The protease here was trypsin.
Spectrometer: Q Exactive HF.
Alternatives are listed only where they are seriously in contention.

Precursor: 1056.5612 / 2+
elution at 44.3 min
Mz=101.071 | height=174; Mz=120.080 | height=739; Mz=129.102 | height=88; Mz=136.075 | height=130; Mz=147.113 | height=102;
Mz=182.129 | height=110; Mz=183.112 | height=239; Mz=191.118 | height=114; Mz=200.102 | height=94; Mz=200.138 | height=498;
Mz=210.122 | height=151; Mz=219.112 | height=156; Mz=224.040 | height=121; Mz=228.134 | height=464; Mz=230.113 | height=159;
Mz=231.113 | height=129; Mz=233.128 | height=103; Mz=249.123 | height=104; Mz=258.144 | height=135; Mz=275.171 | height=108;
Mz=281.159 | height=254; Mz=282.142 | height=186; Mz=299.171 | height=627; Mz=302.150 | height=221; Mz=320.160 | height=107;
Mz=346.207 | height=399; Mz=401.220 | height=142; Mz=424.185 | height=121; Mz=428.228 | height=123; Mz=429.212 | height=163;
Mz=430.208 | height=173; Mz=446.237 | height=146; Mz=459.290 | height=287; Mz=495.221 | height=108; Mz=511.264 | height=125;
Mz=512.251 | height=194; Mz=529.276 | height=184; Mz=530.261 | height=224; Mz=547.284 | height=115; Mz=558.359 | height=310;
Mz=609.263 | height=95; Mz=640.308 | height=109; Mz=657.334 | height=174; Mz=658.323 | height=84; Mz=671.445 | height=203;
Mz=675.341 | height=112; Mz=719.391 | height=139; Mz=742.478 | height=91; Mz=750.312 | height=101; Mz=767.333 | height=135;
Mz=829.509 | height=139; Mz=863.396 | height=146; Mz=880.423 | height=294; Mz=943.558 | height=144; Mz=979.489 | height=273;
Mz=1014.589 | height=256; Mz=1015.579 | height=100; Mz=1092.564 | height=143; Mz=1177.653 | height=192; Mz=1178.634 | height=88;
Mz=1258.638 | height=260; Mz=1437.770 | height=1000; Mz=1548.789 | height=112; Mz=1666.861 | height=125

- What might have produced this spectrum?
  QVAFTQPYYANSAIVIAQK
Match probability: 99%

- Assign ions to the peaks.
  {"101.071": "a1", "120.080": "imm F", "129.102": "y1-H2O", "136.075": "imm Y", "147.113": "y1", "191.118": "internal AF-CO", "200.102": "internal AQ", "200.138": "a2", "210.122": "b2-H2O", "219.112": "internal AF", "228.134": "b2", "230.113": "internal TQ", "231.113": "internal FT-H2O", "249.123": "internal FT", "258.144": "y2-NH3", "275.171": "y2", "281.159": "b3-H2O", "282.142": "b3-NH3", "299.171": "b3", "302.150": "internal AFT-H2O", "320.160": "internal AFT", "346.207": "y3", "424.185": "internal PYY", "428.228": "b4-H2O", "429.212": "b4-NH3", "446.237": "b4", "459.290": "y4", "495.221": "internal PYYA", "529.276": "b5-H2O", "530.261": "b5-NH3", "547.284": "b5", "558.359": "y5", "609.263": "internal PYYAN", "657.334": "b6-H2O", "658.323": "b6-NH3", "671.445": "y6", "675.341": "b6", "719.391": "y13++", "742.478": "y7", "829.509": "y8", "943.558": "y9", "1014.589": "y10", "1177.653": "y11", "1437.770": "y13", "1548.789": "y14-NH3", "1666.861": "y15"}

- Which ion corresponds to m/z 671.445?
  The signal at m/z 671.445 corresponds to y6, namely the last 6 residues (IVIAQK), charge 1+.

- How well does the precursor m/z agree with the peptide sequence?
  theoretical_mz=1056.5598; error=+1.3 ppm.

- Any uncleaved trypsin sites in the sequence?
  Missed sites: 0.

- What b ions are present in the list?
  b2, b3, b4, b5 and b6.